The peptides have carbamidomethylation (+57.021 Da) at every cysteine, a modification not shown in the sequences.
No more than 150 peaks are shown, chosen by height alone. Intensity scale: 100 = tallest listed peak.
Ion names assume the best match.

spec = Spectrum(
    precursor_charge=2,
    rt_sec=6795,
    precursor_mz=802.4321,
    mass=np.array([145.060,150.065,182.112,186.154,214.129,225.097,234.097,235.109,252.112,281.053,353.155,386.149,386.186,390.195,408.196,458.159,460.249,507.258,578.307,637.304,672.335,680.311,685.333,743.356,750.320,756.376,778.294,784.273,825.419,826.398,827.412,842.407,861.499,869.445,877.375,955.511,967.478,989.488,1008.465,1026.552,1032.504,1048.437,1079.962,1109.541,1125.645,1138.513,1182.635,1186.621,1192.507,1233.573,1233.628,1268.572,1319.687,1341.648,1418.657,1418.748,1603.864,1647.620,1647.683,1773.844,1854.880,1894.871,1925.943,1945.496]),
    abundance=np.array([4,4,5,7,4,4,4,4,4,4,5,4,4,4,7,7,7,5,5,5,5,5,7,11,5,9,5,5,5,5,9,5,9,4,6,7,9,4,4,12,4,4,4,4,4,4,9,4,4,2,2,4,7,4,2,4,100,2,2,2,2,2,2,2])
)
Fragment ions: 460.249 (y4), 672.335 (y6), 743.356 (y7), 955.511 (y9), 1026.552 (y10), 1125.645 (y11), 1182.635 (y12), 1319.687 (y13), 578.307 (b7), 861.499 (b10), 825.419 (y8-NH3)
Shortlist:
- AAAAHGVALVAPDTSPR (99%)
Explained intensity: 20% | Bonds covered: 8 of 16 | Precursor neutral mass: 1602.850 Da | Order not shown by the fragments: L9-V10, P12-D13, T14-R17

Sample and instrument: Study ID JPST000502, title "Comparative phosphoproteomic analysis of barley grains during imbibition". Embryos from imbibed half-grains were extracted in 8 M urea, digested with Lys-C and trypsin, and SDB-XC desalted. Phosphopeptides were enriched by HAMMOC titania tips and analysed by LC-MS/MS on a TripleTOF 5600. Conditions of this sample: organism: Hordeum vulgare; strain: Golden Promise; material: embryo; extract: phosphopeptide enrichment (HAMMOC, titania). Peptides were produced with trypsin as the protease. Data acquired on TripleTOF 5600.